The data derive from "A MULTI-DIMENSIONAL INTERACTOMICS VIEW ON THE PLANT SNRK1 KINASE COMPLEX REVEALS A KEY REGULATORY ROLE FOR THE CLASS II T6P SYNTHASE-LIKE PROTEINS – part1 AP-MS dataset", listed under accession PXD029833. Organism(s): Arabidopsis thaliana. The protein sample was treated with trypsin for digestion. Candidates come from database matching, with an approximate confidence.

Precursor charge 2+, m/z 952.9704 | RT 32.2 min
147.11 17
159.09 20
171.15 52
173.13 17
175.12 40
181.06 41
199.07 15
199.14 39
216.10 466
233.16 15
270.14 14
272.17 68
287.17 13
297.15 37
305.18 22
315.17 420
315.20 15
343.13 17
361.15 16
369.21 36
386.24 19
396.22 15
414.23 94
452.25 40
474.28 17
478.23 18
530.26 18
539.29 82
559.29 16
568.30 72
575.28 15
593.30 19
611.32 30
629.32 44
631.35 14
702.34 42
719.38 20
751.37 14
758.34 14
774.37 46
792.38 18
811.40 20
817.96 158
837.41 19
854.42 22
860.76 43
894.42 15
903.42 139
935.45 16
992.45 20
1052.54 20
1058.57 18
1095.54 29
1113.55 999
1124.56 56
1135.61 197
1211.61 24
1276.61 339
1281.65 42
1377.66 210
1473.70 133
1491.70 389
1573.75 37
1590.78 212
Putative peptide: SQVVNTYPLSNYSFGTK
Assignment confidence: 0.99
Modifications: none
Molecular formula: C86H129N21O28
Mass error: -2.8 ppm
Share of listed intensity explained: 77%
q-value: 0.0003
Precursor neutral mass: 1903.926 Da
Order not shown by the fragments: S1-Q2, P8-L9, S10-N11, G15-T16
Peak assignments: 147.11 = y1; 171.15 = internal VV-CO; 199.14 = internal VV; 216.10 = b2; 287.17 = a3; 297.15 = b3-H2O; 305.18 = y3; 315.17 = b3; 386.24 = a4; 396.22 = b4-H2O; 414.23 = b4; 452.25 = y4; 478.23 = internal VNTY; 539.29 = y5; 575.28 = internal PLSNY; 611.32 = b6-H2O; 629.32 = b6; 702.34 = y6; 774.37 = b7-H2O; 792.38 = b7; 903.42 = y8; 1095.54 = y10-H2O; 1113.55 = y10; 1276.61 = y11; 1377.66 = y12; 1473.70 = y13-H2O; 1491.70 = y13; 1573.75 = y14-NH3; 1590.78 = y14